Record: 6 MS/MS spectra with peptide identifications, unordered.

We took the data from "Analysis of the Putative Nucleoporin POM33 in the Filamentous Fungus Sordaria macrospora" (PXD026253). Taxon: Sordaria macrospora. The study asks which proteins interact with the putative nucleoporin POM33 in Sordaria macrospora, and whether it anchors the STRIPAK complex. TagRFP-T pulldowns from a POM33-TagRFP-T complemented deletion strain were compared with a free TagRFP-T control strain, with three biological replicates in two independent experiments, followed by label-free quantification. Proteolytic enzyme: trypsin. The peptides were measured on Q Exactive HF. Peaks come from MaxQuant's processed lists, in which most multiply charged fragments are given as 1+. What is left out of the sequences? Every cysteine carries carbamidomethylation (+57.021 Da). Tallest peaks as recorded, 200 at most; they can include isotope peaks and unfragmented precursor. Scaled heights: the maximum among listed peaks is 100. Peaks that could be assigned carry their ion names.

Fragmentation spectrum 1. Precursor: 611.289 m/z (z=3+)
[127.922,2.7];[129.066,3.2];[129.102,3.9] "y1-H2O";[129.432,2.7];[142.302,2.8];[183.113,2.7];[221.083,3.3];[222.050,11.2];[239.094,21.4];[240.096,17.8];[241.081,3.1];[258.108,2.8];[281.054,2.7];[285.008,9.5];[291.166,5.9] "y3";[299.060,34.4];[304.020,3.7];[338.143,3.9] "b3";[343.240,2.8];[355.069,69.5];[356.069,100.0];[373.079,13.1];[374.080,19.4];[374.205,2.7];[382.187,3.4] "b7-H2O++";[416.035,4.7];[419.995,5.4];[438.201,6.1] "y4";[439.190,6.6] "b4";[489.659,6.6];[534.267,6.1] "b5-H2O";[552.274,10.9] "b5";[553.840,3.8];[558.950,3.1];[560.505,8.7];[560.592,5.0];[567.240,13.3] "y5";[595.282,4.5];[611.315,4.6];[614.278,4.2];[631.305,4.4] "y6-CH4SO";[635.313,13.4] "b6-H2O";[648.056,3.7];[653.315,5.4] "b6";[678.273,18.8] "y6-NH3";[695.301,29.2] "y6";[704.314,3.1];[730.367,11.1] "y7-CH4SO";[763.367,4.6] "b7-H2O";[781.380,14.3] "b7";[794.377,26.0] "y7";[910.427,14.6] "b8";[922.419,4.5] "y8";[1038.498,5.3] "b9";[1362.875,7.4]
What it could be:
- AEHTLTQEQVQEM[Oxidation]SGK (prob. 0.99)
Chemical formula: C74H122N22O30S; Monoisotopic mass: 1830.8418 Da; Share of listed intensity explained: 35%; Cleavages seen: 11 of 15; Protein's organism: Sordaria macrospora

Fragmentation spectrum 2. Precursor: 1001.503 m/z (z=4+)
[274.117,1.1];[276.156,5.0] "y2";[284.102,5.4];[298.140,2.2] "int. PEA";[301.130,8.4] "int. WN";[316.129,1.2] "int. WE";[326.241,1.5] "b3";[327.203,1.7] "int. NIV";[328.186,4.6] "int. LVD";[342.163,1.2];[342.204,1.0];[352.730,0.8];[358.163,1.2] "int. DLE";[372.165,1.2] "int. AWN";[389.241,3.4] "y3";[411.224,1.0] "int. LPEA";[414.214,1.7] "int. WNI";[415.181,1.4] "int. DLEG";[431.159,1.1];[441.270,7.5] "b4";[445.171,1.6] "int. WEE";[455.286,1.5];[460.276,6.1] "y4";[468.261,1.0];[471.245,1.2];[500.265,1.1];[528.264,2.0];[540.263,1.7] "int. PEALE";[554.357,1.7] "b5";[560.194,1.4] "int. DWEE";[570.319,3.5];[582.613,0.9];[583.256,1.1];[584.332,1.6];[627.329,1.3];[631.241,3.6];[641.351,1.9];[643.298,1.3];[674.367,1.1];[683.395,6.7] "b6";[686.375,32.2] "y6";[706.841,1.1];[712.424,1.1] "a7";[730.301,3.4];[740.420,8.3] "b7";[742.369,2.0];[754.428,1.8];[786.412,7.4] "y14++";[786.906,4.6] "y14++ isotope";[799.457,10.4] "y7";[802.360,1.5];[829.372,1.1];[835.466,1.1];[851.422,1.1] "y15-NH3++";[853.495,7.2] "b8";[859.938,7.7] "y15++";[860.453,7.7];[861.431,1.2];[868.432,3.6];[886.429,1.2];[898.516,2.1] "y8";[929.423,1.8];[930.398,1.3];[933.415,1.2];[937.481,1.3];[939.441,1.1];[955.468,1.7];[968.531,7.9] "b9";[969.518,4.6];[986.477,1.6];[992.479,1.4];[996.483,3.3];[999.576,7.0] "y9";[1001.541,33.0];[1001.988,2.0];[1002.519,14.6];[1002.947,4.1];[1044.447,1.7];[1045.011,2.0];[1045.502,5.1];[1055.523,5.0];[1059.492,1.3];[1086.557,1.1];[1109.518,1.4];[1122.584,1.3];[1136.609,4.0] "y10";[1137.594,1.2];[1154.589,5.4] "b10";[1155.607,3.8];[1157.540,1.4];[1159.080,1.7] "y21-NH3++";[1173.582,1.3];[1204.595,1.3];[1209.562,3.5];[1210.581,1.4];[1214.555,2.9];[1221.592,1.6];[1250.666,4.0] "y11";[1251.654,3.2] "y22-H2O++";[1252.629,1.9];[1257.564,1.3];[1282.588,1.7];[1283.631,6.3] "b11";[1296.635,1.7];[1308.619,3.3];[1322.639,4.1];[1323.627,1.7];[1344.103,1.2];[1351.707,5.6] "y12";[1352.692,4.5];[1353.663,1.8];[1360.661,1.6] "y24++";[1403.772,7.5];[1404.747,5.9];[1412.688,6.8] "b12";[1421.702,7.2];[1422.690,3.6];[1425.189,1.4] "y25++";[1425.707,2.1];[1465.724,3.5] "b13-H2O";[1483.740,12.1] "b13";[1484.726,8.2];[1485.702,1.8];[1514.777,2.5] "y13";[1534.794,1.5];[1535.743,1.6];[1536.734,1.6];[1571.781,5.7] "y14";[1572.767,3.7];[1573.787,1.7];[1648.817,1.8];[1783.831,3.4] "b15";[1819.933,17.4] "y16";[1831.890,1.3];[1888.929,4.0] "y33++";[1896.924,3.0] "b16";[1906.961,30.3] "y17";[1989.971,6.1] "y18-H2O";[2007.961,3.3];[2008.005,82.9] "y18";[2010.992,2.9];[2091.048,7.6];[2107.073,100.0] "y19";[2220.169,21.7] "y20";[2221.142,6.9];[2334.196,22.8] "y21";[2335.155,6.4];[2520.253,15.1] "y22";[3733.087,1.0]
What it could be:
- ILVDLEGLDWEEAWNIVTSTFGYTNHTVLPEALEK (prob. 0.99)
Chemical formula: C184H276N42O58; Monoisotopic mass: 4001.9939 Da; Share of listed intensity explained: 66%; Cleavages seen: 31 of 34; Protein's organism: Sordaria macrospora

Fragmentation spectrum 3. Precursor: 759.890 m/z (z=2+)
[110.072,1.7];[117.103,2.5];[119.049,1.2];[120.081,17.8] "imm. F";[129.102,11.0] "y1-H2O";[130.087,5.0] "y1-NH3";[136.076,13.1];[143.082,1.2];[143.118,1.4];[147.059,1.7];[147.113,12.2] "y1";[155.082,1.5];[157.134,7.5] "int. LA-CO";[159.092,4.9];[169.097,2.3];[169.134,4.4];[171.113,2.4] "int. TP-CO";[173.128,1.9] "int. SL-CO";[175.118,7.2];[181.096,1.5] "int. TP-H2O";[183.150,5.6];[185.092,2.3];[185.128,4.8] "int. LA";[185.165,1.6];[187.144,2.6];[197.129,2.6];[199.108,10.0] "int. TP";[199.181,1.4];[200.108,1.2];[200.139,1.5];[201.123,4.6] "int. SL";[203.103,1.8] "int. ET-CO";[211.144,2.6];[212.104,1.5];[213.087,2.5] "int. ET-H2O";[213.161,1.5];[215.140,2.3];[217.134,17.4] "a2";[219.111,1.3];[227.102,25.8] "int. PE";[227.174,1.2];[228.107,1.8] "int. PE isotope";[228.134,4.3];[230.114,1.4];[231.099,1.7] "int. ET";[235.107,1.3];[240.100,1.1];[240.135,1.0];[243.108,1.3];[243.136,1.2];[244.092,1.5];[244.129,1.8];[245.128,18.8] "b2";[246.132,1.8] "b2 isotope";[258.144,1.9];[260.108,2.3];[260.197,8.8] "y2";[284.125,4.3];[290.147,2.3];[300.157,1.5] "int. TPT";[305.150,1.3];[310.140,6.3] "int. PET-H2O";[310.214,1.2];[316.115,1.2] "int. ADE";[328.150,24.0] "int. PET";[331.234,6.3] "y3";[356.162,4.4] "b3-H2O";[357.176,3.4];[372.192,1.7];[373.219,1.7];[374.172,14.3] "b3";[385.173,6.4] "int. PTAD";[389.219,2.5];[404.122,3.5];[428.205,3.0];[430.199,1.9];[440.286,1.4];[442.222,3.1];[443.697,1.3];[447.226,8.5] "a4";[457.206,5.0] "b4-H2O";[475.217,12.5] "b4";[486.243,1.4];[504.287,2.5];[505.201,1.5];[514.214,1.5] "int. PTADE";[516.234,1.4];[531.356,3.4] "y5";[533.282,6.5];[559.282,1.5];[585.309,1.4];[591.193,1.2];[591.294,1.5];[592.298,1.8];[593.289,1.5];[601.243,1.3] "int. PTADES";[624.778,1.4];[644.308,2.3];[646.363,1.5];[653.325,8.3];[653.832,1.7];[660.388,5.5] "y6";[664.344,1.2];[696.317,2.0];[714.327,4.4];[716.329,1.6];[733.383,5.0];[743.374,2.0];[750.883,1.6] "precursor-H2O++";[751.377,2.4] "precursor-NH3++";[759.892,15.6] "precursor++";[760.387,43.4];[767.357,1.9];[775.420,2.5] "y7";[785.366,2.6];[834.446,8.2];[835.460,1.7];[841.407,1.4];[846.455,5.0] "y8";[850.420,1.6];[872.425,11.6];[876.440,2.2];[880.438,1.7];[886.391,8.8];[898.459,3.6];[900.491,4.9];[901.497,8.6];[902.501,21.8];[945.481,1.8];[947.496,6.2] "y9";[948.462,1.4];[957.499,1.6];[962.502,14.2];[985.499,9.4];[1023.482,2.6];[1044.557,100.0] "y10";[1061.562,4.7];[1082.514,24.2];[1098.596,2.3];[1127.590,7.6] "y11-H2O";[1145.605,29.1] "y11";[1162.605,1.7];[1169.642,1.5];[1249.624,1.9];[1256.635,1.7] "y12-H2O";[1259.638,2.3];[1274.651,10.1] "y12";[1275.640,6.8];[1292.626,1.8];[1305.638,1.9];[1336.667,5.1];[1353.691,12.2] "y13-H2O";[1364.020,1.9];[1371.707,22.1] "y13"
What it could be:
- FPETPTADESLALK (prob. 0.99)
Chemical formula: C68H107N15O24; Monoisotopic mass: 1517.7613 Da; Share of listed intensity explained: 55%; Cleavages seen: 12 of 13; Protein's organism: Sordaria macrospora

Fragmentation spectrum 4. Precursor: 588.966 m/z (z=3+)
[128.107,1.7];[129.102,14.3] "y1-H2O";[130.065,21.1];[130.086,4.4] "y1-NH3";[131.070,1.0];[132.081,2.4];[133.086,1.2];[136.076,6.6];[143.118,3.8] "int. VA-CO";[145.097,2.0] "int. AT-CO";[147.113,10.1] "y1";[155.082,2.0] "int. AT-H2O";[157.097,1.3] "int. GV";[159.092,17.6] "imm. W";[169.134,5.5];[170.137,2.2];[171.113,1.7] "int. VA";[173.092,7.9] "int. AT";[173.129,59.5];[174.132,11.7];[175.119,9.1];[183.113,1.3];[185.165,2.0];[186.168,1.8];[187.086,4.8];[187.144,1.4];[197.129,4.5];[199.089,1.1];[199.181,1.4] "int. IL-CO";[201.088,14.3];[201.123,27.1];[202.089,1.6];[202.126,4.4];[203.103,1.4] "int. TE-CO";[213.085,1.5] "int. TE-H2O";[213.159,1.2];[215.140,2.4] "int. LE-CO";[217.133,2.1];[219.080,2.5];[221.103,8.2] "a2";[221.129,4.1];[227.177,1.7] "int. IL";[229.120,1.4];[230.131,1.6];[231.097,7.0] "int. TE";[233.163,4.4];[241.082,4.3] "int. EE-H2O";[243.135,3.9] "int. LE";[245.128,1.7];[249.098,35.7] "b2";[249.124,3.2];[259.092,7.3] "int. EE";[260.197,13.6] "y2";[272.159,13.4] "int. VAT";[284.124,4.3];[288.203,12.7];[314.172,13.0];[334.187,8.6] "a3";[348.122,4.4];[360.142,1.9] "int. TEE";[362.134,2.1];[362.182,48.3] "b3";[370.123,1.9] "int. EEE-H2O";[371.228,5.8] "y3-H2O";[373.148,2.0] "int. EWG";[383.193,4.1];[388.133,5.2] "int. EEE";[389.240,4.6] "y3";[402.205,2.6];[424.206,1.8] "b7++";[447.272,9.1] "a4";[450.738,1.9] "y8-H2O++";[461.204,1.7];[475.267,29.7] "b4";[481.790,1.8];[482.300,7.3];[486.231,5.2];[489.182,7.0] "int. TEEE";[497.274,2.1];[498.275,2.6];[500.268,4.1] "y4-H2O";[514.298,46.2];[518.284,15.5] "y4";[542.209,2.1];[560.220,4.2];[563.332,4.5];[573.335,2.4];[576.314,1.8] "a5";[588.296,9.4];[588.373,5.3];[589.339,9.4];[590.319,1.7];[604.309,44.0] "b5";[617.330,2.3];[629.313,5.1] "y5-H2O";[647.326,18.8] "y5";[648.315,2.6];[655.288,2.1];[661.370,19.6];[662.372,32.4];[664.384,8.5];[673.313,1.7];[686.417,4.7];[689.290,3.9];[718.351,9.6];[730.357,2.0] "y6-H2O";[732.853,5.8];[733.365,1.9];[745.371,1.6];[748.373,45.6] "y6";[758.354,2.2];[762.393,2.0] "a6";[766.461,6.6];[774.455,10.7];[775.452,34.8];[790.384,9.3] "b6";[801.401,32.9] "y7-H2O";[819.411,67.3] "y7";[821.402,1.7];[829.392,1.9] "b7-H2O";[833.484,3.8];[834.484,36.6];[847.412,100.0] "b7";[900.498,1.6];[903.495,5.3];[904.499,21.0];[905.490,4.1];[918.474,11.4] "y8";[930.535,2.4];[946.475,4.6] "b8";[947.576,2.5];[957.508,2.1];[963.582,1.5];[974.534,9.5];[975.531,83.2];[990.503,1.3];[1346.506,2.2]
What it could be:
- [Gln->pyro-Glu]-QHILEWGVATEEELK (prob. 0.99)
Chemical formula: C80H121N19O26; Monoisotopic mass: 1763.8730 Da; Share of listed intensity explained: 49%; Cleavages seen: 13 of 14; Protein's organism: Sordaria macrospora

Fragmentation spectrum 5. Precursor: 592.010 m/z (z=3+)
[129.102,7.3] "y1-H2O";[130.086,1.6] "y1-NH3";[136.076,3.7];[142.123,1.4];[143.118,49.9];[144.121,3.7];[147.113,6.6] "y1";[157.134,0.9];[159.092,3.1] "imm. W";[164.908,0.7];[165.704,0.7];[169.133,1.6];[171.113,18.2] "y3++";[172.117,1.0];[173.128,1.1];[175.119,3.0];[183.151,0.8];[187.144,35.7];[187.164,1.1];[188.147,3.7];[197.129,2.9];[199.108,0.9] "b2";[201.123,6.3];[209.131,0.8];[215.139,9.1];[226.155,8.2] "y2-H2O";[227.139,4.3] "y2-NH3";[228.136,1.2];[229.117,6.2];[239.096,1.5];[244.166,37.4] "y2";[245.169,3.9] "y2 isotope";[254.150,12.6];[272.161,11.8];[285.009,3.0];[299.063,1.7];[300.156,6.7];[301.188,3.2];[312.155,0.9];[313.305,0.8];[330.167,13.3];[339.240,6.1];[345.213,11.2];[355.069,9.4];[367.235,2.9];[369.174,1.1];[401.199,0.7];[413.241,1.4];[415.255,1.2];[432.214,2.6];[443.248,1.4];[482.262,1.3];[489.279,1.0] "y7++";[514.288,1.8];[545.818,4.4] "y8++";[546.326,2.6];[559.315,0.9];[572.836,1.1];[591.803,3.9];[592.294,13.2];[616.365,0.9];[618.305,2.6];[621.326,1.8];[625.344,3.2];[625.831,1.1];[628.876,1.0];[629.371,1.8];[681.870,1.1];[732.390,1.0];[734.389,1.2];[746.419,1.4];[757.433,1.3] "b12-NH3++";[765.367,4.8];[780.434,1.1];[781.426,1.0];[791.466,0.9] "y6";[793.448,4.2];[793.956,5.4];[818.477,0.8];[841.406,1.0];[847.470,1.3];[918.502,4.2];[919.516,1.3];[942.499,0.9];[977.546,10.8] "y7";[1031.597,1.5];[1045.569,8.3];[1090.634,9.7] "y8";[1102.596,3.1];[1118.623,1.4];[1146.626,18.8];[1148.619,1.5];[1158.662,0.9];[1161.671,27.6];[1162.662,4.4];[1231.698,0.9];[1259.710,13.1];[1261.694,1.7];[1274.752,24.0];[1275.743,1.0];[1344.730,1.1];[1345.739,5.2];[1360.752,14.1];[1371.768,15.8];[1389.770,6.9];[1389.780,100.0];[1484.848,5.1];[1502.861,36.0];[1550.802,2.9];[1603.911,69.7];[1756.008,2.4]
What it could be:
- TPLLKMLWRFFPPK (prob. 0.85)
- anything else (prob. 0.15)
Chemical formula: C89H136N20O16S; Monoisotopic mass: 1773.0164 Da; Share of listed intensity explained: 15%; Cleavages seen: 7 of 13; Protein's organism: Sordaria macrospora

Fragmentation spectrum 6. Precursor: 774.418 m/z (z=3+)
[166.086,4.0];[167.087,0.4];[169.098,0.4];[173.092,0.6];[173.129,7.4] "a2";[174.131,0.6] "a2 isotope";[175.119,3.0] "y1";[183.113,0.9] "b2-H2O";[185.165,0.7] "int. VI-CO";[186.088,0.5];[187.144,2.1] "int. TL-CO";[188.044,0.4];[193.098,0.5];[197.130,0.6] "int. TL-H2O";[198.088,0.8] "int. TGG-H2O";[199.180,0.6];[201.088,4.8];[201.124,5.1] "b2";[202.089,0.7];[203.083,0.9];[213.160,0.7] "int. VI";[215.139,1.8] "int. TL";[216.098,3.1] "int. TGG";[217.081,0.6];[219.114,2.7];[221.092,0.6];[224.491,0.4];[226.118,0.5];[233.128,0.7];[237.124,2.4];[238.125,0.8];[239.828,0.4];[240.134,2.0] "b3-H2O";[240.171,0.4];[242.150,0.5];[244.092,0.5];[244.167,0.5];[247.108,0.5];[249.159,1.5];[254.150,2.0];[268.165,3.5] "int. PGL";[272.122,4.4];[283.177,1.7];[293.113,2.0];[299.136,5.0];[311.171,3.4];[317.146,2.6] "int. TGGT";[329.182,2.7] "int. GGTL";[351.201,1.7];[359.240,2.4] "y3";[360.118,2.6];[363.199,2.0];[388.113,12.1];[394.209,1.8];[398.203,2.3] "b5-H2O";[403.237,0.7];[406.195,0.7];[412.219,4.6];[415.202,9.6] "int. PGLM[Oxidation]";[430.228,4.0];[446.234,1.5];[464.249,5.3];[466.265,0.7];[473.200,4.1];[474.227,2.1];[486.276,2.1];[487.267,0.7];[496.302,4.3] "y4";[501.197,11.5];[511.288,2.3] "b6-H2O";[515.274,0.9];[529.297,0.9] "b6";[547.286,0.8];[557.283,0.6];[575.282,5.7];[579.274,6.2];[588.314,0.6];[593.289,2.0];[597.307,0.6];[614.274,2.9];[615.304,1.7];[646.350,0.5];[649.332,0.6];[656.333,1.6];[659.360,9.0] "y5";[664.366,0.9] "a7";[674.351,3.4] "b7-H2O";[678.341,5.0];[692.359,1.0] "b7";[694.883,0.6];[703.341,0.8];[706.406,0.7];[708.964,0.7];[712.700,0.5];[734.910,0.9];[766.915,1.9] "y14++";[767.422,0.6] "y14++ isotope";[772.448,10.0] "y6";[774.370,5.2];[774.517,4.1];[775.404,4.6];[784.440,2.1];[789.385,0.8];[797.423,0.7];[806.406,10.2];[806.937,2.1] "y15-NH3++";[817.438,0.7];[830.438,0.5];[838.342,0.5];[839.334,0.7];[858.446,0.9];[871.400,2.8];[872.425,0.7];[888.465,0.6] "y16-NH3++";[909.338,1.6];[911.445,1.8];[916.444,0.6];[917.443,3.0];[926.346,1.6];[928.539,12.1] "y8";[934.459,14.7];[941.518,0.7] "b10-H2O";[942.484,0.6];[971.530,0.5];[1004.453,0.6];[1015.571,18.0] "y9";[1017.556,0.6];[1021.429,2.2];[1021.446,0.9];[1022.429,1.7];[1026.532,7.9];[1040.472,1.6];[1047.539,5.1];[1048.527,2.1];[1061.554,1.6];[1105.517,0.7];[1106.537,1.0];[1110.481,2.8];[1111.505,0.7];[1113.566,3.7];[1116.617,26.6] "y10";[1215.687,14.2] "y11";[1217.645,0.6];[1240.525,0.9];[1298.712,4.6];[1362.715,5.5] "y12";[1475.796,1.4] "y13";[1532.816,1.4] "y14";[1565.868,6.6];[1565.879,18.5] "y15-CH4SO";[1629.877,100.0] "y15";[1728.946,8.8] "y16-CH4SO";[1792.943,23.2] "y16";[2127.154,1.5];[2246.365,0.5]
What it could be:
- VTGGTLYPGLM[Oxidation]VTSGVIYHALR (prob. 0.99)
Chemical formula: C105H169N27O30S; Monoisotopic mass: 2320.2249 Da; Share of listed intensity explained: 57%; Cleavages seen: 15 of 21; Protein's organism: Sordaria macrospora